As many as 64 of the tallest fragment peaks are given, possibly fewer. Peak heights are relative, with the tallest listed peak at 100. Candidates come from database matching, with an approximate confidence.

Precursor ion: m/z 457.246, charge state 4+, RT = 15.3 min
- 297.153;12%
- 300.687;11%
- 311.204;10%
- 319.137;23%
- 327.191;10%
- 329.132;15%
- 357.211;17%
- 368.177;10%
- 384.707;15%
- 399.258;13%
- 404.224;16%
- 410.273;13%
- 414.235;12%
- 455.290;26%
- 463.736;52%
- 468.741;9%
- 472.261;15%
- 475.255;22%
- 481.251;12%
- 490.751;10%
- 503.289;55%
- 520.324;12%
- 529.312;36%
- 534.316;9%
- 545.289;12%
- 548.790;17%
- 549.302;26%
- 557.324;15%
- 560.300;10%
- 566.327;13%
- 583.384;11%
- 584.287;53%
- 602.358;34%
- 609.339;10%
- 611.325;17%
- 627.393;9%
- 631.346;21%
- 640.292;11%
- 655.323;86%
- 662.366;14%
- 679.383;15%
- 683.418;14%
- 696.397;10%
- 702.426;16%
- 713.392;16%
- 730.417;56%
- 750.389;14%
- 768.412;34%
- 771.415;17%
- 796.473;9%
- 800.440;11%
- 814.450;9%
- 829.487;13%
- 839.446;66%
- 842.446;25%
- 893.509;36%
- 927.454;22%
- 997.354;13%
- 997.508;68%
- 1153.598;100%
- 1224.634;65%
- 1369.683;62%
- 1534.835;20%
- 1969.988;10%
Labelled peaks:
| m/z | ion |
|---|---|
| 319.137 | y2 |
| 584.287 | y4 |
| 655.323 | y5 |
| 768.412 | y6 |
| 384.707 | y6^2+ |
| 839.446 | y7 |
| 463.736 | y8^2+ |
| 997.508 | y9 |
| 548.790 | y10^2+ |
| 1153.598 | y11 |
| 1224.634 | y12 |
| 404.224 | b3 |
| 503.289 | b4 |
| 602.358 | b5 |
| 730.417 | b7 |
| 829.487 | b8 |
| 490.751 | y9-17^2+ |
| 713.392 | b7-17 |
| 702.426 | a7 |
| 609.339 | prec^3+ |
| 455.290 | int(QKVV) |
Rank 1: FQKVVAGVASALAHKYH [high, 90%]
Modifications: none | Molecular formula: C85H132N24O21 | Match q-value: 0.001 | Observed mass: 1824.955 Da

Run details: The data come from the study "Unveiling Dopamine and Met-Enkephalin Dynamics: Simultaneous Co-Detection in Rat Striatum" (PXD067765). In terms of species, the sample is from Rattus norvegicus. Sample details: material: striatal slice releasate; extract: C18 microbead capture. Undigested sample; no protease applied. The instrument was timsTOF Pro 2.